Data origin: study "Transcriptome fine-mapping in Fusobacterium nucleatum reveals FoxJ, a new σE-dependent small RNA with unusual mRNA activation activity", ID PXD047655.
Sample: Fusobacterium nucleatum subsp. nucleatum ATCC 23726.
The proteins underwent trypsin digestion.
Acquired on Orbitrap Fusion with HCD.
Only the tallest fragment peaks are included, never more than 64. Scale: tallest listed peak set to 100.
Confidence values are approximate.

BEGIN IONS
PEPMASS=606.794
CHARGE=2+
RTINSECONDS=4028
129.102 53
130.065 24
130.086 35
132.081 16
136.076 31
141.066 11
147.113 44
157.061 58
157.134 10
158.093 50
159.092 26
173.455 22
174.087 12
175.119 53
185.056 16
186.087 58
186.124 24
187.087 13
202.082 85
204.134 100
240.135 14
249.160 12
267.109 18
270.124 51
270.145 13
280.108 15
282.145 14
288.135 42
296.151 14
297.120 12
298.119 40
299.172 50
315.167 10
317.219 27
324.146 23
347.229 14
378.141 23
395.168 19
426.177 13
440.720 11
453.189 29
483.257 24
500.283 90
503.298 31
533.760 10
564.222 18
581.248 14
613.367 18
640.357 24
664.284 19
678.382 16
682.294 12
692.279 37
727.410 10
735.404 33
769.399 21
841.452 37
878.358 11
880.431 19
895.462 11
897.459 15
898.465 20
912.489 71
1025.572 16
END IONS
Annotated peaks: 147.11 (y1 +K), 204.13 (y2 +G), 317.22 (y3 +I), 503.30 (y4 +W), 640.36 (y5 +H), 769.40 (y6 +E), 897.46 (y7 +Q), 129.10 (y1-H2O), 130.09 (y1-NH3), 186.12 (y2-H2O), 880.43 (y7-NH3), 440.72 (y7-NH3++), 533.76 (y8-NH3++), 298.12 (b2-H2O), 426.18 (b3-H2O), 692.28 (b5-H2O), 878.36 (b6-H2O), 288.14 (a2), 395.17 (internal QEH), 453.19 (internal EHW), 581.25 (internal WQEH), 159.09 (Imm-W)
Proposed peptide: EWQEHWIGK (99%)
Modifications: none; Chemical formula: C57H77N15O15; Calculated mass: 1211.5724 Da; Protein match: Ion-translocating oxidoreductase complex subunit G (rnfG, D5RF78); Taxon: Fusobacterium nucleatum; Neutral mass: 1211.573 Da; Order not shown by the fragments: E1-W2
Looks chimeric with: NALANNIPIDR [z=2] - 175.12 (y1), 186.09 (b2), 299.17 (b3), 500.28 (y4), 613.37 (y5), 727.41 (y6), 841.45 (y7), 912.49 (y8), 1025.57 (y9)